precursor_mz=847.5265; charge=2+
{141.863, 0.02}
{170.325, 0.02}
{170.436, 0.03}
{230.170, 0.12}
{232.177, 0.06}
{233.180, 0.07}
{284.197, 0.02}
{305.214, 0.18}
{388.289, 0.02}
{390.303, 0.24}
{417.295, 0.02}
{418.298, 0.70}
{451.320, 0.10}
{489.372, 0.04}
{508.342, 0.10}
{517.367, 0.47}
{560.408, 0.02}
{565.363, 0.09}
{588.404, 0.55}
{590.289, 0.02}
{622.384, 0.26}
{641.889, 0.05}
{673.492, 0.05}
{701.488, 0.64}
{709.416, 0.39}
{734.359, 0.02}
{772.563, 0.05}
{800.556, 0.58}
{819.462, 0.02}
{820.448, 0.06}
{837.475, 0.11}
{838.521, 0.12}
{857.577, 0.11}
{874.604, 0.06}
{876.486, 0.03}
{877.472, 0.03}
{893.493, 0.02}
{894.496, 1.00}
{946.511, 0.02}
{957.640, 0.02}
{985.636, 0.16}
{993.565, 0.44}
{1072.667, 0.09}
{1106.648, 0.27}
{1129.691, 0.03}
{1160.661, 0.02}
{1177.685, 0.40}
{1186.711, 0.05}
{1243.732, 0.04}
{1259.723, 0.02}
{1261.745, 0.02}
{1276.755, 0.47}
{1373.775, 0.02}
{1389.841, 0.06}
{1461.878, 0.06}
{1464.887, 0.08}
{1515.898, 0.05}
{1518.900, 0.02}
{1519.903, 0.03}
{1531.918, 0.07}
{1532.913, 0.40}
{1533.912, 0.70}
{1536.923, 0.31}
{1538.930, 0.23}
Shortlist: {"(+304.21)-IVALVGQSGGGK(+304.21)": 0.99}
Modified residues: a TMTpro tag on the N-terminus and a TMTpro tag on K12 | Chemical formula: C63[13C]14H134N16[15N]4O21 | Theoretical neutral mass: 1693.0384 Da | Matched intensity: 75% | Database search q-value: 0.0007 | Organism: Mus musculus | Measured neutral mass: 1693.038 Da
Annotated peaks:
- int VAL, 284.197
- whole tag, 305.214
- a(1)+, 390.303
- b(1)+, 418.298
- y(1)+, 451.320
- a(2)+, 489.372
- y(2)+, 508.342
- b(2)+, 517.367
- a(3)+, 560.408
- y(3)+, 565.363
- b(3)+, 588.404
- y(4)+, 622.384
- a(4)+, 673.492
- b(4)+, 701.488
- y(5)+, 709.416
- a(5)+, 772.563
- b(5)+, 800.556
- y(6)-H2O+, 819.462
- y(6)-NH3+, 820.448
- y(6)+, 837.475
- precursor-H2O++, 838.521
- b(6)+, 857.577
- y(7)-H2O+, 876.486
- y(7)-NH3+, 877.472
- y(7)+, 894.496
- a(7)+, 957.640
- b(7)+, 985.636
- y(8)+, 993.565
- b(8)+, 1072.667
- y(9)+, 1106.648
- b(9)+, 1129.691
- y(10)-NH3+, 1160.661
- y(10)+, 1177.685
- b(10)+, 1186.711
- b(11)+, 1243.732
- y(11)-NH3+, 1259.723
- y(11)+, 1276.755

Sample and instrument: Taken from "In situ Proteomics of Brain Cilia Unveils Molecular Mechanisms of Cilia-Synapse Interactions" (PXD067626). The sample was sourced from Mus musculus. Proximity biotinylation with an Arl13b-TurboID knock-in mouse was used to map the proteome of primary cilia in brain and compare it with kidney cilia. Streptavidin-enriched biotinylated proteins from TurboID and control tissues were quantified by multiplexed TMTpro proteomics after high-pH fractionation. The sample: extract: streptavidin-enriched biotinylated proteins; fraction: fraction 11. Protease used: trypsin. Frag. method: HCD.